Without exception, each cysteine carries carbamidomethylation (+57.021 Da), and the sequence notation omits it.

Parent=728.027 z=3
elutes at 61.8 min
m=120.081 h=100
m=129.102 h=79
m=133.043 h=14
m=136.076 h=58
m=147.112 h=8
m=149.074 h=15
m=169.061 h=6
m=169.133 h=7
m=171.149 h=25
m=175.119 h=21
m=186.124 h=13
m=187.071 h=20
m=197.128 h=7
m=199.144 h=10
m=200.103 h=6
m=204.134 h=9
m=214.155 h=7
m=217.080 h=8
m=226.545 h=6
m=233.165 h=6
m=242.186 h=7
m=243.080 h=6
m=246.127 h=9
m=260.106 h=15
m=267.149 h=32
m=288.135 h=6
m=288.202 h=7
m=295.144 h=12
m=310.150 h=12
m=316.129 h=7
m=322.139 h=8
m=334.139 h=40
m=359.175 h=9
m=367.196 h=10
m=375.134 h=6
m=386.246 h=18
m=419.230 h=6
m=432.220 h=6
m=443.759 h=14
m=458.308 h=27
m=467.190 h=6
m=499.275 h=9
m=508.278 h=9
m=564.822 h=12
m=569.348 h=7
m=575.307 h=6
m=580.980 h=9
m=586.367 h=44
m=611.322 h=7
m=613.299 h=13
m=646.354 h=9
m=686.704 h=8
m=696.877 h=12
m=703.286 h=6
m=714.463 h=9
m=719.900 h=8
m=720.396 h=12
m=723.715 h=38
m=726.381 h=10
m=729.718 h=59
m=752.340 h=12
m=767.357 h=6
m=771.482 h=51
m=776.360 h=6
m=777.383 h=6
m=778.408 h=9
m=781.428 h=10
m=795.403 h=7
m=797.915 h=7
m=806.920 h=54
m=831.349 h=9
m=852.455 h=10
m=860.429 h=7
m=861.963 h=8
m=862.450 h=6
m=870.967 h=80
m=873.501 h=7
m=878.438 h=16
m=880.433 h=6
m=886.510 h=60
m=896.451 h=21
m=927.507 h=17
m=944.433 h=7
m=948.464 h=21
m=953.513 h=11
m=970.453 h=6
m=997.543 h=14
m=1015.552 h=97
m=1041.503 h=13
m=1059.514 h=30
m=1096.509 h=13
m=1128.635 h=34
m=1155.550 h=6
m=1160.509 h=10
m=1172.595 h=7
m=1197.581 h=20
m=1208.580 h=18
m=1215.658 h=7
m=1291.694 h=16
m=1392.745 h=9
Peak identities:
147.112  y1 +K
752.340  y7
948.464  y9 +PV
1208.580  y11 +PY
199.144  b2 +VV
359.175  b3 +C
129.102  y1-H2O
171.149  a2
133.043  Imm-C(cam)
136.076  Imm-Y
Best candidate: VVCLSTDKAPYPVNAMGMTK (confidence 0.90)
Mods: only the fixed ones; Calculated mass: 2181.0632 Da; Share of listed intensity explained: 15%; Protein match: UDP-glucose 4-epimerase (Ferpe_0104, H9U9S3); Species: Fervidobacterium pennivorans; Observed mass: 2181.059 Da; Residues the ladder does not order: L4-A9, P10-Y11, P12-V13, N14-T19

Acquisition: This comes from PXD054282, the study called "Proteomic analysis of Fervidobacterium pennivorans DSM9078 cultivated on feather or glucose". The origin of the sample is Fervidobacterium pennivorans DSM 9078. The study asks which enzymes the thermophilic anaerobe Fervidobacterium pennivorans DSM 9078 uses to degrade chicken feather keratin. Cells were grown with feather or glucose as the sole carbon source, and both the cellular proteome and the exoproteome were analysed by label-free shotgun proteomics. Sample details: strain: DSM 9078; genome: CP003260. Peptides were generated by digestion with trypsin. Spectrometer: Orbitrap Exploris 480.